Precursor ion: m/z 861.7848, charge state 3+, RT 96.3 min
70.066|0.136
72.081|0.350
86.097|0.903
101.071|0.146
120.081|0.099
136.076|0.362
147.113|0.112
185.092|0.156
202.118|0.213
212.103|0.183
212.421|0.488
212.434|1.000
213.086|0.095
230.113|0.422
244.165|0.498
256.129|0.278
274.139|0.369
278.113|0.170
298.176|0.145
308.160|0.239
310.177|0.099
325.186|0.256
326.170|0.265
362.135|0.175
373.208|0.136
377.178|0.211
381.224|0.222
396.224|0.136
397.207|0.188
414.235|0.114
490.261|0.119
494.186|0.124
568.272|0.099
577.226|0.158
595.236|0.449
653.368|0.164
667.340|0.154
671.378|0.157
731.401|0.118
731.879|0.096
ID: QTIAGNVLVGSYC(cam)ALSNQGGLVHPK (confidence 60%); else something else (confidence 40%)
Fragment ions: {"imm. L/I": 86.10, "y2": 244.17, "b2": 230.11, "imm. Y": 136.08, "imm. V": 72.08, "b3-NH3": 326.17, "b3-H2O": 325.19, "y3": 381.22, "a2": 202.12, "b4-NH3": 397.21, "b2-H2O": 212.10, "b7-NH3": 667.34, "a1": 101.07, "b4-H2O": 396.22, "imm. P": 70.07, "b4": 414.24, "y1": 147.11, "b6-NH3": 568.27, "b2-NH3": 213.09}
Probable co-eluting peptide: DTYNTPVTVQILSDR (2+, m/z 861.44): y3 377.18, y4 490.26, b4 494.19, b5 595.24, y6 731.40

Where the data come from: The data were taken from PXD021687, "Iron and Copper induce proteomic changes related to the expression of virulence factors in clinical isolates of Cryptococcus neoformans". This sample is of Cryptococcus neoformans VNI origin. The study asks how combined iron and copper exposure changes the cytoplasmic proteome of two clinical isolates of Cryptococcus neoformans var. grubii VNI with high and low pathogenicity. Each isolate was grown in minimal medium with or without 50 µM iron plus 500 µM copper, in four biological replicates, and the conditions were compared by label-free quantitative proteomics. Recorded for this sample: strain: clinical isolate 2807 (VNI); material: cytoplasmic protein extract of yeast cells; medium: minimal medium. Proteins were subjected to digestion with trypsin. Run on Q Exactive HF.